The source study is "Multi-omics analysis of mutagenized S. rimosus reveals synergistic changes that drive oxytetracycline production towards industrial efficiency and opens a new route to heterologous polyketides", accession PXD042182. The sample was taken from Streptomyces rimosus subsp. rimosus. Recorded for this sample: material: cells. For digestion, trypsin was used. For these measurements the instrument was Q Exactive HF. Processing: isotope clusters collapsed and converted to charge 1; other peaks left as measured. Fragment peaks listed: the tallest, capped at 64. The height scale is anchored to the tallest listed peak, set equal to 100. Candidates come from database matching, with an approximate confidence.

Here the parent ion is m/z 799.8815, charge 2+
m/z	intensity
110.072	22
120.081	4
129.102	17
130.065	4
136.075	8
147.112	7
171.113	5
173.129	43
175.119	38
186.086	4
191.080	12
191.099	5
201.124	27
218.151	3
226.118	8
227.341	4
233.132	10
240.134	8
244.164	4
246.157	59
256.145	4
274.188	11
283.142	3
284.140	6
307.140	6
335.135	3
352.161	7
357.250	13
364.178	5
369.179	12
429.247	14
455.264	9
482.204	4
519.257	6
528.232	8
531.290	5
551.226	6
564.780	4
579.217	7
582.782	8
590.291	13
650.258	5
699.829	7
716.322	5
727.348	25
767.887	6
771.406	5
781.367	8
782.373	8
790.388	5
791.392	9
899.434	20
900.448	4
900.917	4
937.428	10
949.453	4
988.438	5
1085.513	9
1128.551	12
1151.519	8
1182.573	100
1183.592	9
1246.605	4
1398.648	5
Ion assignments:
110.072	imm H
173.129	a2
175.119	y1
201.124	b2
246.157	y2
256.145	int PW-CO
284.140	int PW
364.178	y7^2
519.257	y5
582.782	y11-H2O^2
590.291	y6
699.829	y13^2
727.348	y7
781.367	y8-NH3
899.434	y9
1085.513	y10
1182.573	y11
1398.648	y13
Top hit: TVTDPWTAHAASDAR (99%)
Bonds covered: 9 of 14
From protein: GTP cyclohydrolase 1 type 2 homolog (SRIMR7_28880, A0ABY3Z816)
Protein's organism: Streptomyces rimosus
Residues whose order the peaks leave open: T1-V2, T3-D4, T7-A8, A11-D13